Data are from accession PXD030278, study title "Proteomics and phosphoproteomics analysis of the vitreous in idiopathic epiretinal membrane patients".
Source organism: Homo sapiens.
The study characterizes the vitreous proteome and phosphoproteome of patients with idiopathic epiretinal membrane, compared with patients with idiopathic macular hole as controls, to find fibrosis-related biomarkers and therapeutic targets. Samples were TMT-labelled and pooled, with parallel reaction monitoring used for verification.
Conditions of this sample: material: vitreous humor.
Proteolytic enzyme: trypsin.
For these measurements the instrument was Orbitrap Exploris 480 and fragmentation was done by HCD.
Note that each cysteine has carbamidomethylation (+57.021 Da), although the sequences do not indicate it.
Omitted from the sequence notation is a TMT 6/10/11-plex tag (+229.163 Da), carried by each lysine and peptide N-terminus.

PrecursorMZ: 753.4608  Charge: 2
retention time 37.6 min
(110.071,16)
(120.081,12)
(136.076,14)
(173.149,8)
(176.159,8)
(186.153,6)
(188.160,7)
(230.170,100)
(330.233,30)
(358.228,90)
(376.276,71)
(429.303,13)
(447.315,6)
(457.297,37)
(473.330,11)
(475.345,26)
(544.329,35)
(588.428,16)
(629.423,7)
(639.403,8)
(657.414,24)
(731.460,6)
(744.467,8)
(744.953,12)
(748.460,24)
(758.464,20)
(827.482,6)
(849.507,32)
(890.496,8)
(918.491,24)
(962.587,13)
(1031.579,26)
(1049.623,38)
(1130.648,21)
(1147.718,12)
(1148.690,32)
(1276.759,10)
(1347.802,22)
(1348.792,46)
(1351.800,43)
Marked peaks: tag ion (230.170), a_1 (330.233), b_1 (358.228), y_1 (376.276), a_2 (429.303), b_2 (457.297), y_2 (475.345), b_3 (544.329), y_3 (588.428), a_4 (629.423), b_4-H2O (639.403), b_4 (657.414), p-NH3²⁺ (744.953), y_4 (748.460), b_5 (758.464), y_5 (849.507), a_6 (890.496), b_6 (918.491), y_6 (962.587), b_7 (1031.579), y_7 (1049.623), b_8 (1130.648), y_8 (1148.690)
Possible identities:
  QVSLTCLVK [almost certain]
Matched intensity: 75% | Stretches of unproven order: none